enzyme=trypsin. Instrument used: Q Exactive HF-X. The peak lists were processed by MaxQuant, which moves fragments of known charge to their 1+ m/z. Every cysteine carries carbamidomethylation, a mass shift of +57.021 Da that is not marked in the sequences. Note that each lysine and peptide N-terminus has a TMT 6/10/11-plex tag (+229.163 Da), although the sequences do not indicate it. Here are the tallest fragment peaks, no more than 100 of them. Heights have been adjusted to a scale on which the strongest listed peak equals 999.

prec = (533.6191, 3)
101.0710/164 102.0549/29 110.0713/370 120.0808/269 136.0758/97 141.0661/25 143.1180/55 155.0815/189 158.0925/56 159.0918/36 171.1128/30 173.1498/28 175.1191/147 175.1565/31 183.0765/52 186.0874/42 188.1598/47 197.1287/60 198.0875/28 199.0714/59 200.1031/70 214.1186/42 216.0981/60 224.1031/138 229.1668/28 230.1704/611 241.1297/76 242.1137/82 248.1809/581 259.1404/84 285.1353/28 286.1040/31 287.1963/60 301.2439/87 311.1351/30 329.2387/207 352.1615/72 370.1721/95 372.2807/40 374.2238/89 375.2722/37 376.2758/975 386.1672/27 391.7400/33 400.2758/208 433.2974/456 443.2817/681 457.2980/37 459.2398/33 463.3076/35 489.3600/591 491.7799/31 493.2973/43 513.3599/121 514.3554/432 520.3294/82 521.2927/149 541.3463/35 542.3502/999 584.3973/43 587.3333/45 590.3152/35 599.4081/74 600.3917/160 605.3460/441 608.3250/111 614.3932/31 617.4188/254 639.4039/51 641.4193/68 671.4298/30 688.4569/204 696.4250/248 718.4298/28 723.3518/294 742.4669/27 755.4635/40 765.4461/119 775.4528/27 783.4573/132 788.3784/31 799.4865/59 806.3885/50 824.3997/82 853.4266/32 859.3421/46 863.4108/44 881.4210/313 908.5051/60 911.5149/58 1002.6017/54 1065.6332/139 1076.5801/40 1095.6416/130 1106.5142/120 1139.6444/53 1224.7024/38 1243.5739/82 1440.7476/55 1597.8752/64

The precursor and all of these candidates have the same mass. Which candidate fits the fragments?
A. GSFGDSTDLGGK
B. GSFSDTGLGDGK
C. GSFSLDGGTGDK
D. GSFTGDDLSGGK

GSFSDTGLGDGK, listed as B.

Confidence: confident, 99%
Annotation: 120.0808 [Imm-F], 230.1704 [cleaved tag], 374.2238 [b2], 376.2758 [y1], 433.2974 [y2], 493.2973 [a3], 521.2927 [b3], 587.3333 [y4-H2O], 590.3152 [b4-H2O], 605.3460 [y4], 608.3250 [b4], 718.4298 [y5], 723.3518 [b5], 775.4528 [y6], 806.3885 [b6-H2O], 824.3997 [b6], 853.4266 [a7], 863.4108 [b7-H2O], 881.4210 [b7]